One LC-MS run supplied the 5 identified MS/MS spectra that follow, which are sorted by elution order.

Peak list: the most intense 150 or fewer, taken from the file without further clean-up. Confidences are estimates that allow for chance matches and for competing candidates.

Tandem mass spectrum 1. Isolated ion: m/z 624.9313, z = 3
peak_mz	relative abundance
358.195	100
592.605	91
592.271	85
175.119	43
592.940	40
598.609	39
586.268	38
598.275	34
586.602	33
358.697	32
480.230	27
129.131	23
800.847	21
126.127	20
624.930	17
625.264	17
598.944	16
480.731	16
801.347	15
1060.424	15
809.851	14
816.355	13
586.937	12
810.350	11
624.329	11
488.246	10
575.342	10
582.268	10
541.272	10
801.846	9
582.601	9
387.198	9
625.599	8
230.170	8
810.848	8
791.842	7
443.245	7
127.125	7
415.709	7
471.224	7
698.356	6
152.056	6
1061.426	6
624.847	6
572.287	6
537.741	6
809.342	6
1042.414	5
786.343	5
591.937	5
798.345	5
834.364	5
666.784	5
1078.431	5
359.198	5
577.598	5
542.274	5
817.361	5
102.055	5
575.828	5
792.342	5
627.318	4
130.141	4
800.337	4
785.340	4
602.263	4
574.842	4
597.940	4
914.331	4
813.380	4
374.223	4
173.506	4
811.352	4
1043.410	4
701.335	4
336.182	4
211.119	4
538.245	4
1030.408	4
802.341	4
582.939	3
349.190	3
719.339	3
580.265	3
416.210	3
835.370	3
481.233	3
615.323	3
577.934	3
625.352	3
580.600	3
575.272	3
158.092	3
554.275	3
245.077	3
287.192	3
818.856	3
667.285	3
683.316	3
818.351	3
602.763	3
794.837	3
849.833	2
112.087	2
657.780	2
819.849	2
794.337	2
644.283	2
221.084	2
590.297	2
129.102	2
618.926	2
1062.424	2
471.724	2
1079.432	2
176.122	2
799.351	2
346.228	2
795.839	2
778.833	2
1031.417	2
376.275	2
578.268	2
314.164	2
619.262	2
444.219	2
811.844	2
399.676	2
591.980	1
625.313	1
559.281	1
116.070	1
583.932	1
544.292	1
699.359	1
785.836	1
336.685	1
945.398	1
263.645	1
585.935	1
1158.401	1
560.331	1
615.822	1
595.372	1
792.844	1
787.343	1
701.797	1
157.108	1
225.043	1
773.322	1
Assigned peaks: y1 +R (175.12), y3 +PD (387.20), y4 +T (488.25), y6²⁺ +AR (358.20), y7²⁺ +D (415.71), y8²⁺ +E (480.23), y9²⁺ +D (537.74), y10²⁺ +E (602.26), y11²⁺ +E (666.78), b1 +[TMT6plex]-G (287.19), b2 +S (374.22), b6 (914.33), b8 +ED (1158.40), b13²⁺ (849.83), y1-H2O (157.11), y1-NH3 (158.09), y4-NH3 (471.22), y5-NH3 (627.32), y5-NH3²⁺ (314.16), y6-NH3 (698.36), y6-H2O²⁺ (349.19), y7-NH3 (813.38), y11-H2O²⁺ (657.78), b3-H3PO4 (443.25), b4-H3PO4 (572.29), b5-H3PO4 (701.34), b6-H3PO4 (816.36), b7-H3PO4 (945.40), b8-H3PO4 (1060.42), b10-H3PO4²⁺ (644.28), b13-H3PO4²⁺ (800.85), a2 (346.23), parent-H3PO4³⁺ (592.27), parent-H2O³⁺ (618.93), parent³⁺ (624.93), int. ED (245.08), int. DART (444.22), E immonium (102.06), R-NH3 immonium (112.09), intact tag (230.17), tag reporter (126.13), tag reporter (127.13), tag reporter (129.13), tag reporter (130.14), y1+i (176.12), y6²⁺+i (358.70), y6²⁺+2i (359.20), y7²⁺+i (416.21), y8²⁺+i (480.73), y8²⁺+2i (481.23), y9²⁺+i (538.25), parent-H3PO4³⁺+i (592.61), parent-H3PO4³⁺+2i (592.94), y10²⁺+i (602.76), parent-H2O³⁺+i (619.26), parent³⁺+i (625.26), parent³⁺+2i (625.60), y11²⁺+i (667.29), y6-NH3+i (699.36), b13-H3PO4²⁺+i (801.35), b13-H3PO4²⁺+2i (801.85), b13-H3PO4²⁺+3i (802.34), b6-H3PO4+i (817.36), b8-H3PO4+i (1061.43), b8-H3PO4+2i (1062.42)
Best match: [TMT6plex]-GSS[Phospho]EEDEDARTPDR
Confidence: 0.98
Elemental formula: C67[13C]4H115N21[15N]O35P | Calculated mass: 1871.7737 Da | Error: -0.9 ppm | Cleavages seen: 11 of 13

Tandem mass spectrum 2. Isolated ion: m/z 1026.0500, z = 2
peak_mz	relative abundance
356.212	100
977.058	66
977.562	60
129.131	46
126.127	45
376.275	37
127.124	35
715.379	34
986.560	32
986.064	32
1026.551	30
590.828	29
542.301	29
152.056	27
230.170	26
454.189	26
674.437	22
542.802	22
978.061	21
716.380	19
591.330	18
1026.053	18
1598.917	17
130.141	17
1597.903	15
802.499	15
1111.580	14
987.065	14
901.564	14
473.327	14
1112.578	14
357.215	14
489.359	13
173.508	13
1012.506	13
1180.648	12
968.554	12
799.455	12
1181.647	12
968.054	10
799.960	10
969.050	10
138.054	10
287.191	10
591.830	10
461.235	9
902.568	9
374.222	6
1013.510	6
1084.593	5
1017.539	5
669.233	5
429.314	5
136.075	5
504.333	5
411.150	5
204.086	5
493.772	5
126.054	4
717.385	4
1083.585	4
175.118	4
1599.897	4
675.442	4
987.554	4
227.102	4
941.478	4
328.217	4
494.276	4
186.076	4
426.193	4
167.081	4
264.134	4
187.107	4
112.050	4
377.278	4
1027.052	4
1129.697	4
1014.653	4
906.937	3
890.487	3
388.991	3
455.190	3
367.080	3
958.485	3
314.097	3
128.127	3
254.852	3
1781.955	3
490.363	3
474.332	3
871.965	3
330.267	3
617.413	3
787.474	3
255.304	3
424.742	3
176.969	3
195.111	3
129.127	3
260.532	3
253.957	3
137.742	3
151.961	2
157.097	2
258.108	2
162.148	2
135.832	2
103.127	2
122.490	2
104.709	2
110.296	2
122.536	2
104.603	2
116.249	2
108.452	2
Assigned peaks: y1 +K[TMT6plex] (376.28), y2 +I (489.36), y3 +Q (617.41), y4 +G (674.44), y5 +Q (802.50), y6 +V (901.56), y7 +I (1014.65), y13 (1597.90), y13²⁺ (799.46), b1 +[TMT6plex]-G (287.19), b2 +S[Phospho] (454.19), b2-H3PO4 (356.21), a2 (426.19), parent-H3PO4²⁺ (977.06), parent-NH3²⁺ (1017.54), parent²⁺ (1026.05), int. PP (195.11), intact tag (230.17), tag reporter (126.13), tag reporter (127.12), tag reporter (128.13), tag reporter (129.13), tag reporter (129.13), tag reporter (130.14), b2-H3PO4+i (357.22), y1+i (377.28), b2+i (455.19), y2+i (490.36), y4+i (675.44), y13²⁺+i (799.96), y6+i (902.57), parent-H3PO4²⁺+i (977.56), parent-H3PO4²⁺+2i (978.06), parent²⁺+i (1026.55), parent²⁺+2i (1027.05), y13+i (1598.92)
Best match: [TMT6plex]-GS[Phospho]PPTSSNIVQGQIK[TMT6plex]
Confidence: 0.98
Elemental formula: C80[13C]8H150N21[15N]2O30P | Calculated mass: 2050.0866 Da | Error: -0.5 ppm | Cleavages seen: 9 of 14

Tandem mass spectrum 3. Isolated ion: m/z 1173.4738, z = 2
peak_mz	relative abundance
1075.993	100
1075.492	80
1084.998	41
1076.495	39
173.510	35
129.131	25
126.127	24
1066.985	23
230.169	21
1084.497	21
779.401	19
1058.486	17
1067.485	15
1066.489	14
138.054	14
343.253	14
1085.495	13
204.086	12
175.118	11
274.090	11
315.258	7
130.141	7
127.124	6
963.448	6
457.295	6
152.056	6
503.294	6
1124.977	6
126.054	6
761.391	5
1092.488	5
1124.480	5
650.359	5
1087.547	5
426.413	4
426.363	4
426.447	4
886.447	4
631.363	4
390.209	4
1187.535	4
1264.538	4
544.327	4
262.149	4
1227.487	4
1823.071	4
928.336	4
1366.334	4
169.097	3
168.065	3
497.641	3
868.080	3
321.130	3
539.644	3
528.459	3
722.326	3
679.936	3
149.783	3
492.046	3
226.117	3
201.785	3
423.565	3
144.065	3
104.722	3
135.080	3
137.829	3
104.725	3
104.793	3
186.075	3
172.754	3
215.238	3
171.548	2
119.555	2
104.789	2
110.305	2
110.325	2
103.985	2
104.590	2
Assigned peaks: y1 +R (175.12), y2 +S (262.15), y3 +Q (390.21), y4 +L (503.29), y5 +F (650.36), y6 +E (779.40), b1 +[TMT6plex]-I (343.25), b2 +N (457.30), b3 +S (544.33), b4 +S (631.36), y6-H2O (761.39), y8-H3PO4 (963.45), y9-H3PO4 (1092.49), y11-H3PO4 (1264.54), b7-H3PO4 (886.45), b9-H3PO4 (1058.49), b10-H3PO4 (1187.54), a1 (315.26), parent-H3PO4²⁺ (1124.48), intact tag (230.17), tag reporter (126.13), tag reporter (127.12), tag reporter (129.13), tag reporter (130.14), parent-H3PO4²⁺+i (1124.98)
Best match: [TMT6plex]-INSSGES[Phospho]GDES[Phospho]DEFLQSR
Confidence: 0.90
Alternatives: [TMT6plex]-INSS[Phospho]GESGDES[Phospho]DEFLQSR (prob. 0.05)
Elemental formula: C86[13C]4H143N24[15N]O44P2 | Calculated mass: 2344.9301 Da | Error: +1.3 ppm | Cleavages seen: 10 of 17

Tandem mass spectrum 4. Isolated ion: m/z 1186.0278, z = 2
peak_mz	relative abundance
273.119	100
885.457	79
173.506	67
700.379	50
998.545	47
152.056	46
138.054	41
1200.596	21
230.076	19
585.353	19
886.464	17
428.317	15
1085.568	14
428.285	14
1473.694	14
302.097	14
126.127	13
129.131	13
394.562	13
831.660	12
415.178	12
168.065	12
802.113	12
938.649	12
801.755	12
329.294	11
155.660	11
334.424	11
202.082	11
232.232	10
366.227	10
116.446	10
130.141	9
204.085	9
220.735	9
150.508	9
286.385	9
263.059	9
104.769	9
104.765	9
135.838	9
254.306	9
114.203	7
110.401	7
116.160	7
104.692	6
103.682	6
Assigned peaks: b3 +[TMT6plex]-NLQ (585.35), b4 +D (700.38), b6 +GQ (885.46), b7 +I (998.55), b8 +S (1085.57), b9 +D (1200.60), b12 +TGD (1473.69), y2-H3PO4 (202.08), y3-H3PO4 (273.12), int. GED (302.10), int. DLGE (415.18), tag reporter (126.13), tag reporter (129.13), tag reporter (130.14), b6+i (886.46)
Best match: [TMT6plex]-NLQDGQISDTGDLGEDIAS[Phospho]N
Confidence: 0.90
Elemental formula: C90[13C]4H153N25[15N]O43P | Calculated mass: 2370.0427 Da | Error: -0.7 ppm | Cleavages seen: 7 of 19

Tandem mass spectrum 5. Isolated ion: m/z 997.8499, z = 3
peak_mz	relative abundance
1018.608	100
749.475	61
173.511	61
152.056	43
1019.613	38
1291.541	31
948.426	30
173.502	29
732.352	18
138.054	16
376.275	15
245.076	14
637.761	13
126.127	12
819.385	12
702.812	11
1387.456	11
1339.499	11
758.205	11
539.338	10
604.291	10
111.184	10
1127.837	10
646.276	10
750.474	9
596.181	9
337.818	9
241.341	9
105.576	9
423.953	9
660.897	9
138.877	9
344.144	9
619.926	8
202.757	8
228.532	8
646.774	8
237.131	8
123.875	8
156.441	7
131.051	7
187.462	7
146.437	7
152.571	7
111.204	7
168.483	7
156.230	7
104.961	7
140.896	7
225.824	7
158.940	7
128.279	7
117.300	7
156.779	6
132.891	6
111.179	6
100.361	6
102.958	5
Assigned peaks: y1 +K[TMT6plex] (376.28), y2 +Y (539.34), y4 +PL (749.48), y7 +PTA (1018.61), b3 +[TMT6plex]-MEN (604.29), b4 +Q (732.35), b5 +S (819.39), b6 +E (948.43), b9 +NND (1291.54), int. DID (344.14), tag reporter (126.13), y4+i (750.47), y7+i (1019.61)
Best match: [TMT6plex]-MENQSENNDIDEVIIPTAPLYK[TMT6plex]
Confidence: 0.90
Elemental formula: C125[13C]8H213N29[15N]2O44S | Calculated mass: 2990.5312 Da | Error: -1.1 ppm | Cleavages seen: 9 of 21

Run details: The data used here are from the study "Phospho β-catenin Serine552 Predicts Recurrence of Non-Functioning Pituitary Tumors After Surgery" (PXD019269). The sample analysed here came from Homo sapiens. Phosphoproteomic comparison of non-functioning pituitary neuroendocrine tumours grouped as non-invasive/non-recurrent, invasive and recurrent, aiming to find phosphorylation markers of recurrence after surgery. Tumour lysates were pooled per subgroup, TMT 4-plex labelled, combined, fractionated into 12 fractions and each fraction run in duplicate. Sample details: material: pituitary tumour tissue; clinical group: non-functioning pituitary tumour; extract: TiO2 phosphopeptide enrichment; tmt channels: non-invasive/non-recurrent (126), invasive (127, 129), recurrent (130); fraction: bRPLC fraction 3. The digesting enzyme was trypsin. Tandem mass spectra were obtained on LTQ Orbitrap by means of HCD fragmentation.